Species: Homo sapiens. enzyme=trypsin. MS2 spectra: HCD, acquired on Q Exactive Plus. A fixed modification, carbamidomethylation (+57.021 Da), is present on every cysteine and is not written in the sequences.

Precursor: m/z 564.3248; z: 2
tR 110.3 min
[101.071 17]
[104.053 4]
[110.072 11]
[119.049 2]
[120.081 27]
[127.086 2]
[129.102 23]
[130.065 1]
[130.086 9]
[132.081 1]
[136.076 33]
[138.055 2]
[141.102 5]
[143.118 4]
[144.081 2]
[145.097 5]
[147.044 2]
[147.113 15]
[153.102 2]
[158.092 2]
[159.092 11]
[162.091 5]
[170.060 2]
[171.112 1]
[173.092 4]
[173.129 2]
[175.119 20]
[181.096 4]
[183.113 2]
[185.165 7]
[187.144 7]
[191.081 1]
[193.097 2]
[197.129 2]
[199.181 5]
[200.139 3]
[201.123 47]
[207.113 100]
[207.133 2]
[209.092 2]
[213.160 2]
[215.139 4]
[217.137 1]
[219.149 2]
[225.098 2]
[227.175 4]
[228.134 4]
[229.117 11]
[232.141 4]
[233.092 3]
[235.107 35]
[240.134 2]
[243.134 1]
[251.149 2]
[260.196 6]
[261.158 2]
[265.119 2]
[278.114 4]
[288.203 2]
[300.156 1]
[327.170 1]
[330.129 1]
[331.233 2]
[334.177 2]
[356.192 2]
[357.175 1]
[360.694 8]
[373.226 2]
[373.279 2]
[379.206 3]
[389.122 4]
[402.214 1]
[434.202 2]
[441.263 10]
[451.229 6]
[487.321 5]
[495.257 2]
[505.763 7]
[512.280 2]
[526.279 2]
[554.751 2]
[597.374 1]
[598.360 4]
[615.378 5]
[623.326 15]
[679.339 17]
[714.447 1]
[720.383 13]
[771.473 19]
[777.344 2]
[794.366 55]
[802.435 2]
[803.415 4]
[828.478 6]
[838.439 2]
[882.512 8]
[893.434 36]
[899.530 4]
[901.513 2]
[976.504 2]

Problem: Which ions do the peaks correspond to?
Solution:
y1 +K	147.113
y2 +L	260.196
y3 +L	373.279
y4 +N	487.321
y5 +Q	615.378
y6 +V	714.447
y7 +G	771.473
y8 +Q	899.530
b2 +DL	229.117
b3 +Q	357.175
y1-H2O	129.102
y1-NH3	130.086
b5-H2O	495.257
a2	201.123
int. QNL	356.192
imm. Q	101.071

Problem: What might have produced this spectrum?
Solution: DLQGVQNLLK (confidence 0.99)